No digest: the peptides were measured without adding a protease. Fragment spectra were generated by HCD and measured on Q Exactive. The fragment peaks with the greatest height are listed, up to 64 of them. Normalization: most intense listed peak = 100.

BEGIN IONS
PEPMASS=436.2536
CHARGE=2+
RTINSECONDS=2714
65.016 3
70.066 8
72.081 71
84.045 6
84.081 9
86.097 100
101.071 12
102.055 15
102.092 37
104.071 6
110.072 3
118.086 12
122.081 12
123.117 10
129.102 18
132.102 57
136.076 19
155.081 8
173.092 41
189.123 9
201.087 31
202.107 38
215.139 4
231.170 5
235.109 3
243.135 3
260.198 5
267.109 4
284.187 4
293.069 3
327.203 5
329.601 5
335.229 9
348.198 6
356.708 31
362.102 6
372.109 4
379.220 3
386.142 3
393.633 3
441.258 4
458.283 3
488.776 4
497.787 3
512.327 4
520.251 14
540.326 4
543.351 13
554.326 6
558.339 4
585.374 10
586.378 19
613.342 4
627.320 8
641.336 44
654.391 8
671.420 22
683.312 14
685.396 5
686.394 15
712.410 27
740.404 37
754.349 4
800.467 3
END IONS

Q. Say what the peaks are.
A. y1 at 132.102, y2 at 231.170, y5 at 558.339, y6 at 671.420, y7 at 800.467, b2 at 201.087, b6 at 641.336, b7 at 740.404, y3-H2O at 327.203, y6-NH3 at 654.391, a2 at 173.092, a6 at 613.342, a7 at 712.410, int EI-CO at 215.139, int EI at 243.135, int IRGN at 441.258, imm(V) at 72.081, imm(E-H2O) at 84.045, imm(L/I) at 86.097, imm(E) at 102.055

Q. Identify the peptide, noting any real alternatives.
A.
1. AEIRGNVL: near certain

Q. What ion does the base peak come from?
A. The m/z 86.097 peak is imm(L/I), meaning the immonium ion of leucine or isoleucine.

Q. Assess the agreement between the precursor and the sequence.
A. We calculate m/z 436.2534, so the error is +0.4 ppm.

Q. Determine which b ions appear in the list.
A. b2, b6 and b7.

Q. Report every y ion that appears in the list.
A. y1, y2, y5, y6 and y7.